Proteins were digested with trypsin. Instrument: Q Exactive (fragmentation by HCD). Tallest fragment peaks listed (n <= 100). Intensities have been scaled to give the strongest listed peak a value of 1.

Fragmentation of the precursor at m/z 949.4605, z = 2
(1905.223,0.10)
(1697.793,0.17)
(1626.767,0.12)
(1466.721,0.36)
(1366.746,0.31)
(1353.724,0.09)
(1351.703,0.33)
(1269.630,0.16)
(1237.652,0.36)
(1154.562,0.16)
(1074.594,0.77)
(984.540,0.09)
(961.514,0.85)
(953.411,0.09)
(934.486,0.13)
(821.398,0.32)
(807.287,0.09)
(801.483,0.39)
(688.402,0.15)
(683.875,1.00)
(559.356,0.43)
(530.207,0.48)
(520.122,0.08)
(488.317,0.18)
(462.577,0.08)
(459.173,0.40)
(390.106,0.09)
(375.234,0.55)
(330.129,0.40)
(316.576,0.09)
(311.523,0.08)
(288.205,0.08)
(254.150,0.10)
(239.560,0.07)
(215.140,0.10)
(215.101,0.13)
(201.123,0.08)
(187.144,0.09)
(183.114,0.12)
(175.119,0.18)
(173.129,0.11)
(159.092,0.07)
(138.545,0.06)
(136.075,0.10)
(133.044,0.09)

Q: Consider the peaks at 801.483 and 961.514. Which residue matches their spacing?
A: The spacing comes out at 160.031. That corresponds to cysteine (C) with carbamidomethylation, residue mass 160.031.

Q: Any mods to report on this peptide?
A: Yes, this peptide carries carbamidomethylation on C4 and carbamidomethylation on C9.

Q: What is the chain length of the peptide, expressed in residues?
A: It has 16 residues.

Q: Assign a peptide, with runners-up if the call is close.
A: VTAC(cam)DNYLC(cam)LEALSLR
Certainty: 99%
Other contenders: none found

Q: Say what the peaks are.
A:
m/z 175.119: y1
m/z 288.205: y2
m/z 375.234: y3
m/z 488.317: y4
m/z 559.356: y5
m/z 688.402: y6
m/z 801.483: y7
m/z 961.514: y8
m/z 1074.594: y9
m/z 1237.652: y10
m/z 1351.703: y11
m/z 1466.721: y12
m/z 1626.767: y13
m/z 1697.793: y14
m/z 201.123: b2
m/z 183.114: b2-H2O
m/z 254.150: b3-H2O
m/z 807.287: b7-NH3
m/z 173.129: a2
m/z 390.106: int C(cam)DN
m/z 133.044: Imm-C(cam)
m/z 136.075: Imm-Y

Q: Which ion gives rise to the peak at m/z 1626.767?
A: That's y13 at m/z 1626.767, in other words the last 13 residues (CDNYLCLEALSLR), charge 1+.

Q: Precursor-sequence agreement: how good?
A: The m/z should be 949.4610 in theory, so the error is -0.5 ppm.

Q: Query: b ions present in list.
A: b2.